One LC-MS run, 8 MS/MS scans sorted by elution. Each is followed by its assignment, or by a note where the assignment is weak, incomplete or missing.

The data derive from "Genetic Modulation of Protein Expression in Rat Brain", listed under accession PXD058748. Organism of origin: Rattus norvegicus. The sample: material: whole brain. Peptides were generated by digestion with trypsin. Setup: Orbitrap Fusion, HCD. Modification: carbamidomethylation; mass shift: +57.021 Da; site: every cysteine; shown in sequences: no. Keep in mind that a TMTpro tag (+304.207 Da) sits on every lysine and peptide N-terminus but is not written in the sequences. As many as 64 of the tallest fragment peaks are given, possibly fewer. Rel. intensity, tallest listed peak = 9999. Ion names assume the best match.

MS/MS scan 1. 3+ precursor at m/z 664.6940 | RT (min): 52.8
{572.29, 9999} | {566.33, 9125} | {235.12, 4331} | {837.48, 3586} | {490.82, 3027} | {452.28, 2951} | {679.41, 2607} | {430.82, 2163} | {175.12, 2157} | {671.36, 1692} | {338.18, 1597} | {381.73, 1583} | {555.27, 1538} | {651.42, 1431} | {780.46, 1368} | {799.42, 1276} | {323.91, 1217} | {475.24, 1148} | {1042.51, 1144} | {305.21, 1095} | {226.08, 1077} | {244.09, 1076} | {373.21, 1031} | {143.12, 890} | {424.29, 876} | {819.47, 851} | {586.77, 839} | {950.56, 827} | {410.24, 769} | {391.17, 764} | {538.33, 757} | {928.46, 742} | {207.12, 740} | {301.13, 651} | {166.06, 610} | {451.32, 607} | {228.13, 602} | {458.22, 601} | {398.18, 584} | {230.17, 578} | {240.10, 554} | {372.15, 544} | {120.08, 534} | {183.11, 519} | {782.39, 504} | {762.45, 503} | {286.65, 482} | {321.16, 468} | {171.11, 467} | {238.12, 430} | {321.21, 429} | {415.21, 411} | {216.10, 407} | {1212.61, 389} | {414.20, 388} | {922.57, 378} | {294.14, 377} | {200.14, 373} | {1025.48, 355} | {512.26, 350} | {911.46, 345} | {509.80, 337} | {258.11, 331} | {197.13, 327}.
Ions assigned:
175.12,y1 +R
338.18,y2 +Y
475.24,y3 +H
238.12,y3^2+
572.29,y4 +P
286.65,y4^2+
671.36,y5 +V
799.42,y6 +Q
928.46,y7 +E
1042.51,y8 +N
1212.61,y10 +GL
452.28,b1 +F
566.33,b2 +N
679.41,b3 +L
780.46,b4 +T
837.48,b5 +G
950.56,b6 +L
321.16,y2-NH3
458.22,y3-NH3
555.27,y4-NH3
782.39,y6-NH3
1025.48,y8-NH3
762.45,b4-H2O
819.47,b5-H2O
424.29,a1
538.33,a2
651.42,a3
922.57,a6
143.12,internal GL-CO
171.11,internal GL
197.13,internal VP
200.14,internal NL-CO
207.12,internal PH-CO
216.10,internal NE-CO
226.08,internal NE-H2O
228.13,internal NL
235.12,internal PH
240.10,internal EQ-H2O
244.09,internal NE
258.11,internal EQ
301.13,internal HY
372.15,internal NEQ
398.18,internal PHY
414.20,internal GLNE
120.08,F immonium
305.21,intact tag
Rank 1: FNLTGLNEQVPHYR
Probability correct: 0.99
Explained intensity: 80% | Cleavages seen: 13 of 13 | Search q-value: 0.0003

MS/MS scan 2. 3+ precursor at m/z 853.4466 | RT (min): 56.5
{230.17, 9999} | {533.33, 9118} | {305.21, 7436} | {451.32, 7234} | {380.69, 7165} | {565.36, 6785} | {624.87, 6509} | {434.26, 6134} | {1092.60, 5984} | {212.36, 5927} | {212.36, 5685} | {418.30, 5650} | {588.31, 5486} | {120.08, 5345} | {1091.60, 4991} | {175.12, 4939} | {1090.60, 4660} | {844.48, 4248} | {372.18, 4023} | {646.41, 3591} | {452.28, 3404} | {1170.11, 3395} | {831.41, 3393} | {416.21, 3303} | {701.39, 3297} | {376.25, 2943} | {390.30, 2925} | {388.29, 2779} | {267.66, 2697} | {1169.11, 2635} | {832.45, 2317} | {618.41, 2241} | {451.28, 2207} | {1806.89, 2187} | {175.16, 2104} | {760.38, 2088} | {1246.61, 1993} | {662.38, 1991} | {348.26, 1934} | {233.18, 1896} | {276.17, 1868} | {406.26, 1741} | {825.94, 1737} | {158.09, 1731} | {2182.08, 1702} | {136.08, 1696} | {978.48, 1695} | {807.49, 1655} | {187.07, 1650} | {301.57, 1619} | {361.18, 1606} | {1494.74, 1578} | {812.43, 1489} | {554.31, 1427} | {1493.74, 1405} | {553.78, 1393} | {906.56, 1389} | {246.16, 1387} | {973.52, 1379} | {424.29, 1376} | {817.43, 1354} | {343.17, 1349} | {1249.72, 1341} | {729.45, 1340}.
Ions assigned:
451.32,y1 +K
565.36,y2 +N
807.49,y4 +LE
906.56,y5 +V
624.87,y8^2+ +ARD
825.94,y12^2+
418.30,b1 +L
533.33,b2 +D
646.41,b3 +L
817.43,y12-NH3^2+
729.45,b4-CH4SO
844.48,b5-CH4SO
973.52,b6-CH4SO
1246.61,b9-CH4SO
760.38,b11-H2O^2+
390.30,a1
618.41,a3
343.17,internal DAR
305.21,intact tag
Rank 1: LDLM(+15.99)DEGTDARDVLENK
Probability correct: 0.99
Explained intensity: 33% | Cleavages seen: 9 of 16 | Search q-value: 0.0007

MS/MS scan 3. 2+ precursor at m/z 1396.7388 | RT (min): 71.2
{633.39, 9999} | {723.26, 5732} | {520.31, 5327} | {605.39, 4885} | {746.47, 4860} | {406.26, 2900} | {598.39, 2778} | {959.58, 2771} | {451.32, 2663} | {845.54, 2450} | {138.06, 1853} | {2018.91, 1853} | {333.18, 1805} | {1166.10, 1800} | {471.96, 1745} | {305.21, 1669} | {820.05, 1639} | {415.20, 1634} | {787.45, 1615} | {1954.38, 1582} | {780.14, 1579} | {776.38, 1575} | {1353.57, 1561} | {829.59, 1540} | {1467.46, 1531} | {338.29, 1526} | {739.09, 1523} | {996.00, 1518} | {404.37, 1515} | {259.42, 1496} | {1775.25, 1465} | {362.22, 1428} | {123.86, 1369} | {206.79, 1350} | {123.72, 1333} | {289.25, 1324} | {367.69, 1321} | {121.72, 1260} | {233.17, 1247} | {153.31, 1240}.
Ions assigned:
451.32,y1 +K
598.39,y2 +F
406.26,b1 +T
520.31,b2 +N
633.39,b3 +L
746.47,b4 +I
845.54,b5 +V
959.58,b6 +N
605.39,a3
305.21,intact tag
Rank 1: TNLIVNYLPQNM(+15.99)TQDEFK
Probability correct: 0.90
Explained intensity: 45% | Cleavages seen: 8 of 17 | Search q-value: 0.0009

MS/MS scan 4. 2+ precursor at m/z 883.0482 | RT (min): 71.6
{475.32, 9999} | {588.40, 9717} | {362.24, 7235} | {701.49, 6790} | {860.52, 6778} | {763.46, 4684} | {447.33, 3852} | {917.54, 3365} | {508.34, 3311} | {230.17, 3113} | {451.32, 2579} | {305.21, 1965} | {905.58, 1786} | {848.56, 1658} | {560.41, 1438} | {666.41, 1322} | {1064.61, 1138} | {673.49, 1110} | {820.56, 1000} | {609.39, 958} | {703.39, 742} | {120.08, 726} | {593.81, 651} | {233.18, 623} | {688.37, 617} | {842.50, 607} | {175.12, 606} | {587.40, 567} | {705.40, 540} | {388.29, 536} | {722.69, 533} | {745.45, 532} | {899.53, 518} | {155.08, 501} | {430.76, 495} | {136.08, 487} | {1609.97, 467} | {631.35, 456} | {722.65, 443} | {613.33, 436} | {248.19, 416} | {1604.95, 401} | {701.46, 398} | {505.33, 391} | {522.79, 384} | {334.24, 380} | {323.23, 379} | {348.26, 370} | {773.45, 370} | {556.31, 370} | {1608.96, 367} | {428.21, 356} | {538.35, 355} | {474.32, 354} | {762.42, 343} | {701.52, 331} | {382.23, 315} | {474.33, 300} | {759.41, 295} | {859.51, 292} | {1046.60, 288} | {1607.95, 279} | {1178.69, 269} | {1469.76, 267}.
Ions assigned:
451.32,y1 +K
508.34,y2 +G
609.39,y3 +T
666.41,y4 +G
763.46,y5 +P
860.52,y6 +P
430.76,y6^2+
917.54,y7 +G
1064.61,y8 +F
362.24,b1 +G
475.32,b2 +I
588.40,b3 +L
701.49,b4 +L
848.56,b5 +F
905.58,b6 +G
745.45,y5-H2O
842.50,y6-H2O
899.53,y7-H2O
1046.60,y8-H2O
334.24,a1
447.33,a2
560.41,a3
673.49,a4
820.56,a5
155.08,internal GP
120.08,F immonium
305.21,intact tag
Rank 1: GILLFGPPGTGK
Probability correct: 0.99
Explained intensity: 80% | Cleavages seen: 11 of 11 | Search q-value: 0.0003

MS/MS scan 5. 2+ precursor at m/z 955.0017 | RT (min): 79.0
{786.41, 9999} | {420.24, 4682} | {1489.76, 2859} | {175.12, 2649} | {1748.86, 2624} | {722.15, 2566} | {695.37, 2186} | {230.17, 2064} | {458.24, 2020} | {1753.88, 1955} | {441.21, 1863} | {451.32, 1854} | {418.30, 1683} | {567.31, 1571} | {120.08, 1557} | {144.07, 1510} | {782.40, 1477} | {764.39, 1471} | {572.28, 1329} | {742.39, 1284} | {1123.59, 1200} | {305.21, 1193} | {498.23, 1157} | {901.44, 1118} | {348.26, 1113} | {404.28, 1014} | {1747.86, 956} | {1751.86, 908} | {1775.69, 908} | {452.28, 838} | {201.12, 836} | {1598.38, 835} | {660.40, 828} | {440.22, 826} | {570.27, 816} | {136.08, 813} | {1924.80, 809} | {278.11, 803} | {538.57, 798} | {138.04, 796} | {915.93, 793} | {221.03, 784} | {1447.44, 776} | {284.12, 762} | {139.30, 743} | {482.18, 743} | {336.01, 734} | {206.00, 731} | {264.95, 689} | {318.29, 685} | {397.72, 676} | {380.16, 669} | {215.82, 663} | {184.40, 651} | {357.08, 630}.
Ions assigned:
175.12,y1 +R
458.24,y4 +PGE
572.28,y6 +GG
786.41,y8 +TL
901.44,y9 +D
1489.76,y14
420.24,b1 +D
567.31,b2 +F
695.37,b3 +Q
782.40,b4 +S
1123.59,b7 +ILD
440.22,y4-H2O
441.21,y4-NH3
498.23,y5-NH3
764.39,b4-H2O
201.12,internal SI
284.12,internal PGE
120.08,F immonium
305.21,intact tag
Rank 1: DFQSILDTLGGPGER
Probability correct: 0.99
Explained intensity: 52% | Cleavages seen: 9 of 14 | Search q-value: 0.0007

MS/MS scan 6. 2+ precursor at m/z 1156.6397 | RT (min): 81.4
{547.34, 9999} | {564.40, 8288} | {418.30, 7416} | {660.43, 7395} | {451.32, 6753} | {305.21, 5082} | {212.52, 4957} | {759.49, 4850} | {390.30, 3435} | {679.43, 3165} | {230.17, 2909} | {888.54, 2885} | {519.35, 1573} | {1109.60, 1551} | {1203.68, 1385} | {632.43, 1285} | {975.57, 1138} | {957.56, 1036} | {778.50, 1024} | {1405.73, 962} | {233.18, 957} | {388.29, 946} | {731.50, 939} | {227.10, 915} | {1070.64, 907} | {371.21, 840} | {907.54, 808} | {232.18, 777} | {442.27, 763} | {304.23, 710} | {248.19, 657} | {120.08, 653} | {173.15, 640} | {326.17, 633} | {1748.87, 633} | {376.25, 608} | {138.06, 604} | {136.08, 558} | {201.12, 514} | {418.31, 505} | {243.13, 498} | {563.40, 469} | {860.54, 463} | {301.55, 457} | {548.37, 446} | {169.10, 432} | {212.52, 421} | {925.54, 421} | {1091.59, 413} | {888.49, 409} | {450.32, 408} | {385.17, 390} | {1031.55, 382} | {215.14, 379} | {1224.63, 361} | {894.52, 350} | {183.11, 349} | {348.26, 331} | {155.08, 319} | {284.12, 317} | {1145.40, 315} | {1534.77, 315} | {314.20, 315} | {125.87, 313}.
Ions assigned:
451.32,y1 +K
564.40,y2 +L
679.43,y3 +D
778.50,y4 +V
907.54,y5 +E
1109.60,y7 +SD
1224.63,y8 +D
418.30,b1 +L
547.34,b2 +E
660.43,b3 +L
759.49,b4 +V
888.54,b5 +E
975.57,b6 +S
1203.68,b8 +LD
1405.73,b10 +SD
1534.77,b11 +E
1748.87,b13 +VD
1091.59,y7-H2O
957.56,b6-H2O
1070.64,b7-H2O
390.30,a1
519.35,a2
632.43,a3
731.50,a4
860.54,a5
183.11,internal SL-H2O
201.12,internal SL
215.14,internal EL-CO
243.13,internal EL
305.21,intact tag
Rank 1: LELVESLDSDEVDLK
Probability correct: 0.99
Explained intensity: 75% | Cleavages seen: 13 of 14 | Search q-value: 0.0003

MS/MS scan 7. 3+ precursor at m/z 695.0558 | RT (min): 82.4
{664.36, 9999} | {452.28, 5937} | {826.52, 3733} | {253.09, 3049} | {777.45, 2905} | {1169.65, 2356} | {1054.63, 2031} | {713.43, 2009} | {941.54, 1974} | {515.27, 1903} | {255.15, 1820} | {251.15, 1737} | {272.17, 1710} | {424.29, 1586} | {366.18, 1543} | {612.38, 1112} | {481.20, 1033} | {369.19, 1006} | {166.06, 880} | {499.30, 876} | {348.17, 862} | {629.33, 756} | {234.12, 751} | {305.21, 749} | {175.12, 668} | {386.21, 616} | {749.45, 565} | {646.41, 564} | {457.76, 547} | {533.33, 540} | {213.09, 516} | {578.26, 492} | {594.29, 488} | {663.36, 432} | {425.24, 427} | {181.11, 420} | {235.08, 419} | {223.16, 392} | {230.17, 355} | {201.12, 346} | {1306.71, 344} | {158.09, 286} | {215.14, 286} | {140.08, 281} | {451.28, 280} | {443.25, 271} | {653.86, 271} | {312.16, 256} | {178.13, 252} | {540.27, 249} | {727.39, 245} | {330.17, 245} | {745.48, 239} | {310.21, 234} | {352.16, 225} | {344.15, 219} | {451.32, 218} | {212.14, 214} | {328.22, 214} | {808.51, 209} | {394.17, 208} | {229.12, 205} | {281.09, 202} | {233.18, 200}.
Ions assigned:
175.12,y1 +R
272.17,y2 +P
386.21,y3 +N
499.30,y4 +L
612.38,y5 +L
713.43,y6 +T
826.52,y7 +L
941.54,y8 +D
1054.63,y9 +L
1169.65,y10 +D
1306.71,y11 +H
653.86,y11^2+
452.28,b1 +F
664.36,b3 +PD
777.45,b4 +I
457.76,b5^2+ +H
515.27,b6^2+ +D
629.33,b8^2+ +LD
158.09,y1-NH3
255.15,y2-NH3
369.19,y3-NH3
808.51,y7-H2O
727.39,b10-H2O^2+
424.29,a1
749.45,a4
201.12,internal DI-CO
213.09,internal PD
215.14,internal LT
223.16,internal IH-CO
229.12,internal DI
251.15,internal IH
253.09,internal HD
310.21,internal LTL-H2O
312.16,internal DLT-H2O
328.22,internal LTL
330.17,internal DLT
344.15,internal DLD
366.18,internal DIH
443.25,internal LDLT
481.20,internal DIHD
578.26,internal PDIHD
305.21,intact tag
Rank 1: FPDIHDLDLTLLNPR
Probability correct: 0.99
Explained intensity: 87% | Cleavages seen: 13 of 14 | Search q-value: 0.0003

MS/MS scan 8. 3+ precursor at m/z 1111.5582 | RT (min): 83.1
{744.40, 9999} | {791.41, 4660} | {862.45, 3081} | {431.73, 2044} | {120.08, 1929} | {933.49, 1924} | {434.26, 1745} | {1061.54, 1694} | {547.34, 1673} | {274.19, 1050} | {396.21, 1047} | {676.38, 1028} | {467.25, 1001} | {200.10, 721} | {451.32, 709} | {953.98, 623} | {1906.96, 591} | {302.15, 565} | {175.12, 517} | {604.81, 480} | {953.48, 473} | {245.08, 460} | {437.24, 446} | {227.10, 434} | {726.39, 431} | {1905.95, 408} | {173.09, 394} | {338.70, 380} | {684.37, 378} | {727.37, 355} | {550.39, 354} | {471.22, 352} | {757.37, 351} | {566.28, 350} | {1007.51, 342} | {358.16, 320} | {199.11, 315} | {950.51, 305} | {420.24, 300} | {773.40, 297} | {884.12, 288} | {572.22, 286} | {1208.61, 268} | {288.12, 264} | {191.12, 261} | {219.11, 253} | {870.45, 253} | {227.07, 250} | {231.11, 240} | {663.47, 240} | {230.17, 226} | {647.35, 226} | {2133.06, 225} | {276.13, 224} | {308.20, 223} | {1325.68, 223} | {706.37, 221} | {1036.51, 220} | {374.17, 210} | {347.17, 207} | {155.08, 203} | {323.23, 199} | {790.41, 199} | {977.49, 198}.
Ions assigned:
175.12,y1 +R
338.70,y6^2+
676.38,b3 +NWA
791.41,b4 +D
862.45,b5 +A
773.40,b4-H2O
120.08,F immonium
Rank 1: NWADAQSQLRHIEAAFDQEAAAVLM(+15.99)AR
Probability correct: 0.60